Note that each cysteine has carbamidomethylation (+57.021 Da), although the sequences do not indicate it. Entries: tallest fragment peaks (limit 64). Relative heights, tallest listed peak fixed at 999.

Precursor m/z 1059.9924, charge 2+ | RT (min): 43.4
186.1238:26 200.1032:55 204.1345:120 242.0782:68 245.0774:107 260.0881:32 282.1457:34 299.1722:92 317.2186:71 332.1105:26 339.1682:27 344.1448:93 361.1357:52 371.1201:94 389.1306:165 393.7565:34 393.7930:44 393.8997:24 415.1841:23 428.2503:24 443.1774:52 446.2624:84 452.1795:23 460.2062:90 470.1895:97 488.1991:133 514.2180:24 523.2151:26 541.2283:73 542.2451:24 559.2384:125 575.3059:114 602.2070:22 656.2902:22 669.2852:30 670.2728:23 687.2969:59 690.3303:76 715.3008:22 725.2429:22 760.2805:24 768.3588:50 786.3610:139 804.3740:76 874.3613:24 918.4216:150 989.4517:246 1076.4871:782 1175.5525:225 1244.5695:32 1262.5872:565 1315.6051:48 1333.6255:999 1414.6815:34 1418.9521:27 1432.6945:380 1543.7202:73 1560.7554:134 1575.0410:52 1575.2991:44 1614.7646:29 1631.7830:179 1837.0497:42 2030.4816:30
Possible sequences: {"GSDEVAQVASVSANNDEEIGK": "75%"}
Measured neutral mass: 2117.970 Da
Interpreted peaks:
186.1238 y2-H2O
200.1032 internal AQ
204.1345 y2
242.0782 b3-H2O
245.0774 internal DE
260.0881 b3
299.1722 internal VAQ
317.2186 y3
332.1105 internal SDE
344.1448 internal DEV
361.1357 a4
371.1201 b4-H2O
389.1306 b4
415.1841 internal DEVA
428.2503 y4-H2O
446.2624 y4
460.2062 a5
470.1895 b5-H2O
488.1991 b5
541.2283 b6-H2O
559.2384 b6
575.3059 y5
669.2852 b7-H2O
670.2728 b7-NH3
687.2969 b7
690.3303 y6
768.3588 b8-H2O
786.3610 b8
804.3740 y7
918.4216 y8
989.4517 y9
1076.4871 y10
1175.5525 y11
1244.5695 y12-H2O
1262.5872 y12
1315.6051 b14
1333.6255 y13
1414.6815 y14-H2O
1432.6945 y14
1543.7202 y15-NH3
1560.7554 y15
1614.7646 y16-NH3
1631.7830 y16

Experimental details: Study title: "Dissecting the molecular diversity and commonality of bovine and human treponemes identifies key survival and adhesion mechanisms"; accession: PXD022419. Experimental condition: organism: Treponema phagedenis; material: cell pellet. The digesting enzyme was trypsin. The instrument was Q Exactive.